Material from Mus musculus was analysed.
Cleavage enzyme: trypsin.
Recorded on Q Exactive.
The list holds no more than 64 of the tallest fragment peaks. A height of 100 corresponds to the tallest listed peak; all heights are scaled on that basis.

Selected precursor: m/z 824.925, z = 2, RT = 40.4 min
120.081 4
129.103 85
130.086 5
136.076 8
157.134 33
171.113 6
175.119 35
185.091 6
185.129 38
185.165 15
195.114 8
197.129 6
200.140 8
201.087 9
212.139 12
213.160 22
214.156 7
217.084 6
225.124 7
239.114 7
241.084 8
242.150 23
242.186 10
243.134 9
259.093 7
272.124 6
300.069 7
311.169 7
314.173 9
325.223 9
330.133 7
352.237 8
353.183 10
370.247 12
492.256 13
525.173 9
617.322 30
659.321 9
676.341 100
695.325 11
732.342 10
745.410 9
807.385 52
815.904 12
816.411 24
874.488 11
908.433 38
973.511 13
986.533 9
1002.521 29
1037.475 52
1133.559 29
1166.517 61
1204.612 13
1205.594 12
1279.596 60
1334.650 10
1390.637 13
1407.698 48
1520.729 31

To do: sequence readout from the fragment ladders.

The neutral mass calculated from the precursor m/z 824.925 and charge 2+ is 1647.835 Da.

y series, reading in from the C-terminus, initial value water plus a proton (19.018):
y1 175.119: +156.101 = R
y? 492.256: +317.137 = maybe M + W; order not shown
y? 676.341: +184.085 = maybe P + S; order not shown
y? 807.385: +131.044 = M
y? 908.433: +101.048 = T
y? 1037.475: +129.042 = E
y? 1166.517: +129.042 = E
y? 1279.596: +113.079 = L/I
y? 1520.729: +241.133 = maybe L/I + Q; order not shown
Remaining mass between the last y ion and MH+: 128.11 = K

The b ions, taken from the N-terminus, build up from a proton (1.007):
b2 242.186: +241.179 = maybe K + L/I; order not shown
b3 370.247: +128.061 = Q
b? 973.511: +603.264 = a gap that this step does not resolve

From b 242.186, y 1520.729 and the neutral mass: 113.07 = L/I

Result: KLQLEETM[184.085 Da][317.137 Da]R, incomplete where a mass is shown. L is written for L/I.

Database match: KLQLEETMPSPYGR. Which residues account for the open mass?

PS accounts for the 184.085 gap (calc. 184.085).
PYG accounts for the 317.137 gap (calc. 317.138).
Its calculated mass is 1647.829 Da, and the precursor gives 1647.835.

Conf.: 0.99
Ion assignments: 175.119 y1; 492.256 y4; 676.341 y6; 807.385 y7; 908.433 y8; 1037.475 y9; 1166.517 y10; 1279.596 y11; 1520.729 y13; 242.186 b2; 370.247 b3; 973.511 b8; 659.321 y6-NH3; 1390.637 y12-NH3; 695.325 y12-H2O 2+; 352.237 b3-H2O; 815.904 prec-H2O 2+; 816.411 prec-NH3 2+; 185.091 int(PS); 214.156 int(LQ-CO); 225.124 int(LE-H2O); 241.084 int(EE-H2O); 242.150 int(LQ); 243.134 int(LE); 259.093 int(EE); 136.076 Imm-Y